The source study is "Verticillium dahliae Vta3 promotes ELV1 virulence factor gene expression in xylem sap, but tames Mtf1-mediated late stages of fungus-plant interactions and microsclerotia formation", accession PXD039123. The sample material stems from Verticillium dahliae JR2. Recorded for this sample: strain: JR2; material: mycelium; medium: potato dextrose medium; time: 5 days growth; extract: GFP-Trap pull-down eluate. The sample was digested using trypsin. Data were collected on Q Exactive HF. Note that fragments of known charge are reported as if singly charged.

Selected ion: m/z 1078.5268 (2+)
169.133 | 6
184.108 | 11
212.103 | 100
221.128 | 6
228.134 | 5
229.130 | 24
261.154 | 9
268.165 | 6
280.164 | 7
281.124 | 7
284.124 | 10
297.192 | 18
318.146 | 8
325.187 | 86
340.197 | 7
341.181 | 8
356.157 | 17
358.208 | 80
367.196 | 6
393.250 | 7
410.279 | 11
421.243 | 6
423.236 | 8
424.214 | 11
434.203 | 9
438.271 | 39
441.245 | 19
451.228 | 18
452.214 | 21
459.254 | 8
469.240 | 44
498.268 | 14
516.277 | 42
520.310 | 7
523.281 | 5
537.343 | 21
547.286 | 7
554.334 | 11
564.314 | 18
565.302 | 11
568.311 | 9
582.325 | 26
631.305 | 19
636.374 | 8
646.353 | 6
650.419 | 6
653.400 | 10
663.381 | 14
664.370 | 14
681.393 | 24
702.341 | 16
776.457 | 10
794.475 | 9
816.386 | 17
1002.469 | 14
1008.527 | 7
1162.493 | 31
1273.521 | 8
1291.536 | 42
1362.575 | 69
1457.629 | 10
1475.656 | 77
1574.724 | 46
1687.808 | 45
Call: GSPNILVLAEC[Carbamidomethyl]WNADGTPNK, 0.99
Chemical formula: C93H146N26O31S; Matched intensity: 82%; Bonds covered: 15 of 19; Measured neutral mass: 2155.039 Da; Stretches of unproven order: G1-N4, N19-K20
Interpreted peaks:
m/z 261.154: y2
m/z 358.208: y3
m/z 459.254: y4
m/z 516.277: y5
m/z 631.305: y6
m/z 702.341: y7
m/z 816.386: y8
m/z 1002.469: y9
m/z 1162.493: y10
m/z 1291.536: y11
m/z 1362.575: y12
m/z 1475.656: y13
m/z 1574.724: y14
m/z 1687.808: y15
m/z 356.157: b4
m/z 469.240: b5
m/z 582.325: b6
m/z 681.393: b7
m/z 794.475: b8
m/z 340.197: y3-18
m/z 341.181: y3-17
m/z 441.245: y4-18
m/z 498.268: y5-18
m/z 1273.521: y11-18
m/z 451.228: b5-18
m/z 452.214: b5-17
m/z 564.314: b6-18
m/z 565.302: b6-17
m/z 663.381: b7-18
m/z 664.370: b7-17
m/z 653.400: a7
m/z 184.108: int PN-28
m/z 212.103: int PN
m/z 228.134: int NI
m/z 325.187: int PNI
m/z 438.271: int PNIL
m/z 537.343: int PNILV
m/z 650.419: int PNILVL